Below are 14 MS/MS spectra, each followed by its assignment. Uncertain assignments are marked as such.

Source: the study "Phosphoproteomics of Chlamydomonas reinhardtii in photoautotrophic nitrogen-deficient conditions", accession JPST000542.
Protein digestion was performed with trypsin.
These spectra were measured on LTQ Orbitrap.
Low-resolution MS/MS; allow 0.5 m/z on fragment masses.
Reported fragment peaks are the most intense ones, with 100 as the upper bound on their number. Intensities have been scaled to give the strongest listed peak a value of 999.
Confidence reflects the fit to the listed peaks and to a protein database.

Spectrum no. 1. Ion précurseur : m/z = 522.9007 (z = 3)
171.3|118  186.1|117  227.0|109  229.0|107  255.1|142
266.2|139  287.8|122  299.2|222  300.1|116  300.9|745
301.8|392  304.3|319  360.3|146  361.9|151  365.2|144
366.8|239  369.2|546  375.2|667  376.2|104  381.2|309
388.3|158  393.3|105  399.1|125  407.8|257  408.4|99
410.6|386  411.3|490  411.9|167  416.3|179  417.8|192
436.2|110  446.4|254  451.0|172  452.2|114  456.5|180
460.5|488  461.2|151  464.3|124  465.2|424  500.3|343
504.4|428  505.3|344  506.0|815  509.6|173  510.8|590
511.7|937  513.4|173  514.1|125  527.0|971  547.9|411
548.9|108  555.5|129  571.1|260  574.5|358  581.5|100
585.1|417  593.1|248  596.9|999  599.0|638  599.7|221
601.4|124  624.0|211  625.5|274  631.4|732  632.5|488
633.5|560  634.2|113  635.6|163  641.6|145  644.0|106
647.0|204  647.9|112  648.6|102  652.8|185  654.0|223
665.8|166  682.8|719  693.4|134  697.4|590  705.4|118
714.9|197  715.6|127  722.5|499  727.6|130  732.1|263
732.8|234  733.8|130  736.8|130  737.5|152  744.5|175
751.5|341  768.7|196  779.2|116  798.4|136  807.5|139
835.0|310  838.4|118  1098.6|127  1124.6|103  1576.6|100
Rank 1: NASGS(+79.97)GPALTGQAAER 0.70; or NAS(+79.97)GSGPALTGQAAER 0.30
Peak assignments (first sequence): {"186.1": "b2", "255.1": "b3-H2O", "287.8": "y5++", "304.3": "y2", "361.9": "b8++", "366.8": "y7++", "369.2": "b9-H3PO4++", "375.2": "y3", "376.2": "y3 isotope", "446.4": "y4", "547.9": "b13-H3PO4++", "574.5": "y5", "596.9": "b13++", "599.0": "y13-H3PO4++", "631.4": "y6", "634.2": "b7-NH3", "722.5": "b8", "737.5": "b9-H3PO4"}

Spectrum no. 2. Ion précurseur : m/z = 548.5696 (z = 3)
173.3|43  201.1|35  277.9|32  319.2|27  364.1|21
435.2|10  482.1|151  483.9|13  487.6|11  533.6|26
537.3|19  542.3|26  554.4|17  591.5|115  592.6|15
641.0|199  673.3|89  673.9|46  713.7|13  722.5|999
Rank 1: SLYVDS(+79.97)DDDGPPRK 0.90
Peak assignments: {"173.3": "a2", "201.1": "b2", "277.9": "y5++", "364.1": "b3", "482.1": "y12+++", "533.6": "y9++", "542.3": "y10-H3PO4++", "554.4": "y5", "591.5": "y10++", "641.0": "y11++", "673.3": "y12-H3PO4++", "722.5": "y12++"}

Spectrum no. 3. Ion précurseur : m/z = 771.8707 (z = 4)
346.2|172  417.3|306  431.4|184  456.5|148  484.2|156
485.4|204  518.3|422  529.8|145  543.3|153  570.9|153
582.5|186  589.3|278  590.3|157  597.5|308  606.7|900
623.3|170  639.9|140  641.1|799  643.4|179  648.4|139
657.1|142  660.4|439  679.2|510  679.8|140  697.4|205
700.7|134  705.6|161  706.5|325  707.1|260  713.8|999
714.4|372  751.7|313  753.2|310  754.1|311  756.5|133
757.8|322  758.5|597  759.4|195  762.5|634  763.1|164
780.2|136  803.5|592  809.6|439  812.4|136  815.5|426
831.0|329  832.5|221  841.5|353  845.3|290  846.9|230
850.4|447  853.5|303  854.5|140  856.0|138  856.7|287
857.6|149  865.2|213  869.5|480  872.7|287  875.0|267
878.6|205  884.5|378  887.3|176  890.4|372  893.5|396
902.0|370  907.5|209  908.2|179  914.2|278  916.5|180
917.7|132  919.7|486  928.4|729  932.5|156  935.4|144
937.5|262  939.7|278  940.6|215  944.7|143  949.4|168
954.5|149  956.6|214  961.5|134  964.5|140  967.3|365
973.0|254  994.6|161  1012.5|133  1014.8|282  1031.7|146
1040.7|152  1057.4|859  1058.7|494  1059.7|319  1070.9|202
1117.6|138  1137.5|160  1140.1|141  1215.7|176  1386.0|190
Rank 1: STS(+79.97)ATLPSAAPSTATGAASYAPAQLAAATANGR 0.35; or S(+79.97)TSATLPSAAPSTATGAASYAPAQLAAATANGR 0.20; or ST(+79.97)SATLPSAAPSTATGAASYAPAQLAAATANGR 0.20; or STSAT(+79.97)LPSAAPSTATGAASYAPAQLAAATANGR 0.05; or other 0.20
Peak assignments (first sequence): {"346.2": "y3", "417.3": "y4", "518.3": "y5", "543.3": "b6-H3PO4", "570.9": "y12++", "589.3": "y6", "623.3": "b6-H2O", "641.1": "b6", "660.4": "y7", "803.5": "b18-H2O++", "812.4": "b18++", "831.0": "y18++", "856.0": "b19++", "928.4": "b20-H2O++", "937.5": "b20++", "949.4": "b10-H2O", "954.5": "y10-H2O", "967.3": "b10 or y21++", "1057.4": "b23++"}

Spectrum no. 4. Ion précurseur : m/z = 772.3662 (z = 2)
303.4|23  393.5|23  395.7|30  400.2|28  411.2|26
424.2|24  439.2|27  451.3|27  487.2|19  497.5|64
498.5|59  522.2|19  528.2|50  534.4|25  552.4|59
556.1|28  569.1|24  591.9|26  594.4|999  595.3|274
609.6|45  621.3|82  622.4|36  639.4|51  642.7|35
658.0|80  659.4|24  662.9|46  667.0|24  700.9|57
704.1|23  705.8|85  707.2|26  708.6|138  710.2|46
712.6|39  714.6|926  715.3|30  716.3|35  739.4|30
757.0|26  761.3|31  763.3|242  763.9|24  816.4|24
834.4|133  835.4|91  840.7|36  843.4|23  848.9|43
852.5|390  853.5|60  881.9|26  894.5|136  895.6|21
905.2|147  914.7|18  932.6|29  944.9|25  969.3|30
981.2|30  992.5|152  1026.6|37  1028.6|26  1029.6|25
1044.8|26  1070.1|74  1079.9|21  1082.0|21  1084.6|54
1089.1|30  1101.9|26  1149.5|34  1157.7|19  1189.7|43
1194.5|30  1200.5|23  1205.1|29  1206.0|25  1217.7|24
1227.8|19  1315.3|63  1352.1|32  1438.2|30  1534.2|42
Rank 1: LPGAGGVSGSS(+79.97)PPPGAR 0.95
Peak assignments: {"303.4": "y3", "400.2": "y4", "534.4": "b7-H2O", "552.4": "b7", "594.4": "y6", "595.3": "y6 isotope", "621.3": "b8-H2O", "622.4": "b8-H2O isotope", "639.4": "b8", "761.3": "y7", "763.3": "p-H2O++", "852.5": "b11-H3PO4", "853.5": "b11-H3PO4 isotope", "894.5": "y10-H3PO4", "895.6": "y10-H3PO4 isotope", "992.5": "y10", "1200.5": "b15-H3PO4"}

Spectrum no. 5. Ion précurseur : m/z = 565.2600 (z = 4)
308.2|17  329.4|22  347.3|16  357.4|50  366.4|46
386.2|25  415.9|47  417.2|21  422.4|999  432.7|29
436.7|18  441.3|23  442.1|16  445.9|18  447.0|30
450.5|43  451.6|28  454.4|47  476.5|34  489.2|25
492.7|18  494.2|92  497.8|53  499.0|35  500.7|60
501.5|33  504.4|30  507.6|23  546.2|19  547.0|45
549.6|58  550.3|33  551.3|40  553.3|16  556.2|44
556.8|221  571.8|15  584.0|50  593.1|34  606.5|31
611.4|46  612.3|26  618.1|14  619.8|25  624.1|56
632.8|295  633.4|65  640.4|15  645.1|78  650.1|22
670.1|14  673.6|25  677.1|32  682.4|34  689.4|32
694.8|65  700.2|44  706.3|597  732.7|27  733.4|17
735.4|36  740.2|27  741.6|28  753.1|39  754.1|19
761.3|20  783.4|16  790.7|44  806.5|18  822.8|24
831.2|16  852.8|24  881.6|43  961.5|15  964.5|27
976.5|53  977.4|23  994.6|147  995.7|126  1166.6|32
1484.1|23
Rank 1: AAALTHQSTLPS(+79.97)PSGGSSDHTR 0.85; or other 0.15
Peak assignments: {"422.4": "y12+++", "632.8": "y12++", "706.3": "y20+++", "881.6": "b9", "976.5": "b10-H2O", "994.6": "b10", "1166.6": "y12-H3PO4"}

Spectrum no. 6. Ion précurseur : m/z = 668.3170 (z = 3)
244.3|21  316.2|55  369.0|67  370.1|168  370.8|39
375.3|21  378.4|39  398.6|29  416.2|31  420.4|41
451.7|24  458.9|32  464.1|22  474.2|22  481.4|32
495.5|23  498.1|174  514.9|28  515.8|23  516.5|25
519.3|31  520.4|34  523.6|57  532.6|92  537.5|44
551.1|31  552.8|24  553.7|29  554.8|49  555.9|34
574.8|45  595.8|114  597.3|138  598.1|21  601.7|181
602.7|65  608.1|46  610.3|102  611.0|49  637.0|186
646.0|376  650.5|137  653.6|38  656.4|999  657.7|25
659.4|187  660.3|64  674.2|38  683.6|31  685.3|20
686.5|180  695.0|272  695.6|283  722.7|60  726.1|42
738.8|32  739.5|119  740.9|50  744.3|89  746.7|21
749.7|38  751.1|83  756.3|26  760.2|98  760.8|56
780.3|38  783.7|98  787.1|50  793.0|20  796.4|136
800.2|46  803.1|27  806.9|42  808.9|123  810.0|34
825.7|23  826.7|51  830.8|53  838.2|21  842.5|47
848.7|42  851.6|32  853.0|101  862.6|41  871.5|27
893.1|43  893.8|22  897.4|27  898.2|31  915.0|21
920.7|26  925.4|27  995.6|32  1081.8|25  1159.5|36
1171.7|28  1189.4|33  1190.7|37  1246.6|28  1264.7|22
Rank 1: EAWEVARS(+79.97)PTGPPGLAER 0.95
Peak assignments: {"375.3": "y3", "498.1": "y10++", "532.6": "y11-H3PO4++", "597.3": "b5-H2O", "601.7": "y16+++", "646.0": "y13-H3PO4++", "650.5": "y12-H2O++", "659.4": "y12++", "686.5": "b6", "695.0": "y13++", "739.5": "y7", "744.3": "y14++", "760.2": "y15-H3PO4++", "796.4": "y8", "808.9": "y15++", "842.5": "b7", "853.0": "y16-H3PO4++", "1264.7": "b11"}

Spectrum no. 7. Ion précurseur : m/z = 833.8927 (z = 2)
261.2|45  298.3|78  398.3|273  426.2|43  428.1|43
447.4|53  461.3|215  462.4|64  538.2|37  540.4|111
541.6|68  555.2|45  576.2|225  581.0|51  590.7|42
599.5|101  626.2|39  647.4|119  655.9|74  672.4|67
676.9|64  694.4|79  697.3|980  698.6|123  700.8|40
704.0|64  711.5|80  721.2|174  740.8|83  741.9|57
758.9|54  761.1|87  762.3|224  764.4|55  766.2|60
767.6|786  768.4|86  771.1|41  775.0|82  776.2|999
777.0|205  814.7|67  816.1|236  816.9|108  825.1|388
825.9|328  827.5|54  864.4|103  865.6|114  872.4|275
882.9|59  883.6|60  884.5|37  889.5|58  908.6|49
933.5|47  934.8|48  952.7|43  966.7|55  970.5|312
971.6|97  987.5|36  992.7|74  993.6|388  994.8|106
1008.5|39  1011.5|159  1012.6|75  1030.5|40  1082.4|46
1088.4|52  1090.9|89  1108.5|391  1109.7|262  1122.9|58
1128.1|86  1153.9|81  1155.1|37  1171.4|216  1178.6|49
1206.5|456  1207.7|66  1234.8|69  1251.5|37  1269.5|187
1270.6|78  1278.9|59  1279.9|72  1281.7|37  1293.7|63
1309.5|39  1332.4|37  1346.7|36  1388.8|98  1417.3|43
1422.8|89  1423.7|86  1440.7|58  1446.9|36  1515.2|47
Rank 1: AGIRPSDS(+79.97)VQDSLNK 0.99
Peak assignments: {"261.2": "y2", "398.3": "b4", "461.3": "y4", "462.4": "y4 isotope", "576.2": "y5", "647.4": "b12++", "697.3": "b7", "761.1": "b14++ or y13-H2O++", "825.1": "p-H2O++", "864.4": "b8", "872.4": "y8-H3PO4", "970.5": "y8", "971.6": "y8 isotope", "987.5": "y9-H3PO4", "993.6": "b10-H3PO4", "994.8": "b10-H3PO4 isotope", "1108.5": "b11-H3PO4", "1171.4": "y11-H3PO4", "1206.5": "b11", "1251.5": "y11-H2O", "1269.5": "y11", "1270.6": "y11 isotope", "1293.7": "b12", "1422.8": "b14-H3PO4", "1423.7": "b14-H3PO4 isotope", "1440.7": "y13-H3PO4"}

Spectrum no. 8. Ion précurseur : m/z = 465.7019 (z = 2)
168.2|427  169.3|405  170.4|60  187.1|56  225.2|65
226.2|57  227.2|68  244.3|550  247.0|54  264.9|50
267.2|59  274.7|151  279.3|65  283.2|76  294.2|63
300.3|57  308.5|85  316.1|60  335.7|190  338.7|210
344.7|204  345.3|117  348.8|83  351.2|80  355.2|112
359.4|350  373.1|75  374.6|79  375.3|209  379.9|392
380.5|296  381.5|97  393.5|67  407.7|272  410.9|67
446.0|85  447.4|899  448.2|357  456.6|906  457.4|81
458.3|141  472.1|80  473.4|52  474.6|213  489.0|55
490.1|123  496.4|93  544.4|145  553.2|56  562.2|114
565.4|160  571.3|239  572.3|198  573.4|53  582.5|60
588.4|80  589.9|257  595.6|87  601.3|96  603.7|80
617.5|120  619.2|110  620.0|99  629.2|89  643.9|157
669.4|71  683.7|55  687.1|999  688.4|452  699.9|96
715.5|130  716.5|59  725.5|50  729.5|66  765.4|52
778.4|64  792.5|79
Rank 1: GSS(+79.97)FLDPK 0.95
Peak assignments: {"227.2": "y2-NH3", "244.3": "y2", "294.2": "b3-H2O", "359.4": "y3", "456.6": "p-H2O++", "669.4": "b6-H2O", "687.1": "b6"}

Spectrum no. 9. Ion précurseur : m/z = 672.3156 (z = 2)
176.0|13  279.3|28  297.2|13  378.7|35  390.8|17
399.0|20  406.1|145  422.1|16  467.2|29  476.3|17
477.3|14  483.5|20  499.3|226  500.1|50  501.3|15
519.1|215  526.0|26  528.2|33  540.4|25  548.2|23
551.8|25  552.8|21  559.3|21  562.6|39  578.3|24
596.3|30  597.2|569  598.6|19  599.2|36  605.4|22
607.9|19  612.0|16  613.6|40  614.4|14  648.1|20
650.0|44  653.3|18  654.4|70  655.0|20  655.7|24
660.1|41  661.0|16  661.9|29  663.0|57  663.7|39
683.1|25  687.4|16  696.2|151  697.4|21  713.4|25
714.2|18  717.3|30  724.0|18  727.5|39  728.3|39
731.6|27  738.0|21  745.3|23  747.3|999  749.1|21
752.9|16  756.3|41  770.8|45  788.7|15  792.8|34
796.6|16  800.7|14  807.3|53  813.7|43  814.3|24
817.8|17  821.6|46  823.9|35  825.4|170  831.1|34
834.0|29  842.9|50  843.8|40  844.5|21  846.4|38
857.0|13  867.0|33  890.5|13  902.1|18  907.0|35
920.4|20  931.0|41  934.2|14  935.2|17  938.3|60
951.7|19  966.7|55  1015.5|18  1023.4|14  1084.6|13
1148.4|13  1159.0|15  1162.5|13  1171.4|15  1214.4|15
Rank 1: (+42.01)-SYLLEVPS(+79.97)TGR 0.55; or (+42.01)-SYLLEVPST(+79.97)GR 0.45
Peak assignments (first sequence): {"406.1": "b3", "499.3": "y5-H3PO4", "500.1": "y4", "519.1": "b4", "597.2": "y5", "696.2": "y6", "747.3": "b6", "807.3": "y7-H2O", "825.4": "y7", "844.5": "b7", "920.4": "y8-H2O", "938.3": "y8"}

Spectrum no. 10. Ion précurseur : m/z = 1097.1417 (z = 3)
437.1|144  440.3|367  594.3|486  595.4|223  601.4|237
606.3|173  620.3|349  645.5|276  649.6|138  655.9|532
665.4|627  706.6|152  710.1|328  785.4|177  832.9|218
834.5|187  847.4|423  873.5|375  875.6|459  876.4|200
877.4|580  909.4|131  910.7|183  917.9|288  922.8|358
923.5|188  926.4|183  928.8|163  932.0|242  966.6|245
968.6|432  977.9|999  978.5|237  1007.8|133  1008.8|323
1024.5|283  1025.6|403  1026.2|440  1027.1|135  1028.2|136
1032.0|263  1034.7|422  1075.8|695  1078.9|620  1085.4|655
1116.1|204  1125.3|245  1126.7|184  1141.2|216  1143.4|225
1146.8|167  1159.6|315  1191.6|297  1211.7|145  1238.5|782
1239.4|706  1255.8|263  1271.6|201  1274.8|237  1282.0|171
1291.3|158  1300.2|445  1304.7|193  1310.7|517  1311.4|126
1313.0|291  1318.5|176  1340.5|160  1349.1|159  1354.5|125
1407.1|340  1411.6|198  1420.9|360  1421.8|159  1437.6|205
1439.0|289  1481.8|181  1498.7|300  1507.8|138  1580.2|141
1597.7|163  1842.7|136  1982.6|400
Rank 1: ASASSLHDTTATGASAS(+79.97)PSAEAPVS(+79.97)PLAGM(+15.99)NTR 0.80; or ASASSLHDTTATGAS(+79.97)ASPSAEAPVS(+79.97)PLAGM(+15.99)NTR 0.05; or other 0.15
Peak assignments (first sequence): {"594.3": "y5", "595.4": "y5 isotope", "606.3": "y12-H3PO4++", "665.4": "y6", "706.6": "b16-H2O++ or y14-H3PO4++", "847.4": "y16++ or b18++", "875.6": "y8", "877.4": "b20-H3PO4++", "926.4": "b20++", "966.6": "y18++", "977.9": "b22-H3PO4++", "1024.5": "b11-H2O or y9-H2O", "1026.2": "b23-H3PO4++ or b22++", "1211.7": "y12-H3PO4", "1238.5": "y11", "1239.4": "y11 isotope", "1271.6": "b14", "1313.0": "b27++", "1318.5": "y26++", "1349.1": "b28++", "1411.6": "y14-H3PO4 or b16-H2O", "1481.8": "y30-H3PO4++", "1507.8": "b31++"}

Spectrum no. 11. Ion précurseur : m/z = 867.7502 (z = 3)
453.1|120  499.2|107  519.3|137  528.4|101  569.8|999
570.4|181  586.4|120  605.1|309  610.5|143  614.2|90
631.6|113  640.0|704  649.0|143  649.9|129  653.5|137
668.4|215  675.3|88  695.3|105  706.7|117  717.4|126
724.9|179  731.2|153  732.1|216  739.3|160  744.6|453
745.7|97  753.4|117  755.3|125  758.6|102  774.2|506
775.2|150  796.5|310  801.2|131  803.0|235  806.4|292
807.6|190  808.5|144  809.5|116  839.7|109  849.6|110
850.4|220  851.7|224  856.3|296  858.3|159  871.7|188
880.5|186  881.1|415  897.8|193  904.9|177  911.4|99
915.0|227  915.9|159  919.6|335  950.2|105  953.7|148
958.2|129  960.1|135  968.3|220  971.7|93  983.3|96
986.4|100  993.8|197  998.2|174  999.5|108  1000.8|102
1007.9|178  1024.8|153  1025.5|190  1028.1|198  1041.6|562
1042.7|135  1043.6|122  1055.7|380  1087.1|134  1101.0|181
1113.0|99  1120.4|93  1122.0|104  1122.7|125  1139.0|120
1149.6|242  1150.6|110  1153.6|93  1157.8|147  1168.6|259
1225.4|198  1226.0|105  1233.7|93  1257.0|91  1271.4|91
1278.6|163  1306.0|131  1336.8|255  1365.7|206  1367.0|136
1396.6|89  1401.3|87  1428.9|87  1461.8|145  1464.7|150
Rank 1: SSGSHLGM(+15.99)PGGALGAS(+79.97)PPSLGTSPAAIK 0.98
Peak assignments: {"499.2": "y5", "528.4": "b12++", "569.8": "y12++", "586.4": "y6", "640.0": "y14-H3PO4++ or b15-H2O++", "649.0": "b15++", "717.4": "y15++", "732.1": "b17-H3PO4++ or b16++", "744.6": "y8", "745.7": "y8 isotope", "755.3": "b8-H2O", "774.2": "y16++", "880.5": "b20-H3PO4++", "915.0": "y20++", "958.2": "b21++", "1041.6": "y11", "1042.7": "y11 isotope", "1055.7": "b12", "1087.1": "b25-H3PO4++", "1122.7": "b26-H3PO4++", "1168.6": "b13"}

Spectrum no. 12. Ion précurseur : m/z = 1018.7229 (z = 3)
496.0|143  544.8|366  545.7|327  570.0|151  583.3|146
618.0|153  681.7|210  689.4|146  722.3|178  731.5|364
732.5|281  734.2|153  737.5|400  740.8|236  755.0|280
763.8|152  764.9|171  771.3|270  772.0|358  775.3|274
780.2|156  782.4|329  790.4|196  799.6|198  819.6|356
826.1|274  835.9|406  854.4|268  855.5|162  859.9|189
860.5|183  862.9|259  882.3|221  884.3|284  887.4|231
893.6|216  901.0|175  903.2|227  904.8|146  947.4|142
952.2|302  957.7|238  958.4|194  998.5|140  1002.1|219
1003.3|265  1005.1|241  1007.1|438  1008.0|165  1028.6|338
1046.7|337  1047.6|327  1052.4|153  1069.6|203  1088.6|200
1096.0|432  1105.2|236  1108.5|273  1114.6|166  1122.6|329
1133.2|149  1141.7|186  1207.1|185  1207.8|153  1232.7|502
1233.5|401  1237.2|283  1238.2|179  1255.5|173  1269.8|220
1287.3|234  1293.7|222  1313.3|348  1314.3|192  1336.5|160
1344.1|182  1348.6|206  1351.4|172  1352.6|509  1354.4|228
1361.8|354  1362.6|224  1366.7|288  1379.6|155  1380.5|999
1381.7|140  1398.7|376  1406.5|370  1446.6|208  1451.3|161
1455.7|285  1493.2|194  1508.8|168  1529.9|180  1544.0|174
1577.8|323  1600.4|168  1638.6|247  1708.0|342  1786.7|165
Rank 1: EQNGGEHSGEDEEQS(+79.97)EGEEGEGEDVLAK 0.90; or EQNGGEHS(+79.97)GEDEEQSEGEEGEGEDVLAK 0.05
Peak assignments (first sequence): {"731.5": "y7", "763.8": "b14++", "764.9": "y14++", "780.2": "y15-H3PO4++", "860.5": "y8", "893.6": "y16++", "1005.1": "b18++", "1046.7": "y10", "1069.6": "b19++", "1108.5": "y20++", "1122.6": "b11-H2O", "1232.7": "y12", "1255.5": "b23++", "1313.3": "b24++", "1361.8": "y13", "1398.7": "b13"}

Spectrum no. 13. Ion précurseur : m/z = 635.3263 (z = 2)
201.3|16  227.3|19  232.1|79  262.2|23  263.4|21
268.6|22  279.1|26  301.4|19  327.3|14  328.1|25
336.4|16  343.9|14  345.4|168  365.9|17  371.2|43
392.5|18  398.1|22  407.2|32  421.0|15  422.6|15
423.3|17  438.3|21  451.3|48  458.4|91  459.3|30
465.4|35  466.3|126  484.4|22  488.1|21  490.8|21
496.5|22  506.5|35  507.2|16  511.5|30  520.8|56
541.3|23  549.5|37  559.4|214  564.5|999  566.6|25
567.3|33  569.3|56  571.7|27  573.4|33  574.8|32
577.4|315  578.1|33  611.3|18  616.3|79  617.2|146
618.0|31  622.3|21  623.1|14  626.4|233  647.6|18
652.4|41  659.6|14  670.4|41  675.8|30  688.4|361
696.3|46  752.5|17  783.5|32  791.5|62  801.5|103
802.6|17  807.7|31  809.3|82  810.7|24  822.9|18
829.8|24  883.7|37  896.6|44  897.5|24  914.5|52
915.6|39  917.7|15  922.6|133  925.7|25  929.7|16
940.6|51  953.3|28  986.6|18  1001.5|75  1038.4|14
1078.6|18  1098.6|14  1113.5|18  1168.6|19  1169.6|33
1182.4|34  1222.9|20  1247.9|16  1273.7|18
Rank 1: TS(+79.97)SLLETLLGR 0.65; or T(+79.97)SSLLETLLGR 0.25; or TSS(+79.97)LLETLLGR 0.05
Peak assignments (first sequence): {"232.1": "y2", "328.1": "a3", "345.4": "y3", "371.2": "b4-H3PO4", "451.3": "b4-H2O", "458.4": "y4", "459.3": "y4 isotope", "484.4": "b5-H3PO4", "541.3": "y5-H2O", "559.4": "y5", "626.4": "p-H2O++", "670.4": "y6-H2O", "688.4": "y6", "783.5": "y7-H2O", "801.5": "y7", "802.6": "y7 isotope", "896.6": "y8-H2O", "940.6": "b9-H3PO4", "1001.5": "y9"}

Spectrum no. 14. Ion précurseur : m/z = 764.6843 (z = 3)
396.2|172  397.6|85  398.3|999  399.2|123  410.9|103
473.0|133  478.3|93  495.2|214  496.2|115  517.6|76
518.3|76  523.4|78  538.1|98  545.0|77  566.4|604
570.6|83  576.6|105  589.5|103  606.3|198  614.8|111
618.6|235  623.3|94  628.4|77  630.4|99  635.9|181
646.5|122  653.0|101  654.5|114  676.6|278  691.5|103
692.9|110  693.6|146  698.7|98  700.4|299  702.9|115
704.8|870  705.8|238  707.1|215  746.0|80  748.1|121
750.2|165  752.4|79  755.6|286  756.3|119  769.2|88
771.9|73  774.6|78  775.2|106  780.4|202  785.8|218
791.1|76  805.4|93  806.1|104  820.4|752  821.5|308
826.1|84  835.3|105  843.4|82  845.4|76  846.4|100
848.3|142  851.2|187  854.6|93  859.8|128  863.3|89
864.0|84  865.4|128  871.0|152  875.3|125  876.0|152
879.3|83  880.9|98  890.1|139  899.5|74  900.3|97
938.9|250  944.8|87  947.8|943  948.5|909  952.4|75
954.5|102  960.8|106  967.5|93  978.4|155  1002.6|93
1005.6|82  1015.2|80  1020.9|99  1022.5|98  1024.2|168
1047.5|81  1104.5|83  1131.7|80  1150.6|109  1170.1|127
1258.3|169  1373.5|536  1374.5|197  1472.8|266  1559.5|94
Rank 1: AGAPVVNLEEDYDVSS(+79.97)PAPGPK 0.80; or AGAPVVNLEEDYDVS(+79.97)SPAPGPK 0.10
Peak assignments (first sequence): {"396.2": "b5", "398.3": "y4", "399.2": "y4 isotope", "495.2": "b6", "517.6": "y10++", "566.4": "y6", "780.4": "b15++", "785.8": "y14++", "820.4": "y8", "821.5": "y8 isotope", "947.8": "b18++", "952.4": "a10", "1373.5": "b13", "1374.5": "b13 isotope", "1472.8": "b14"}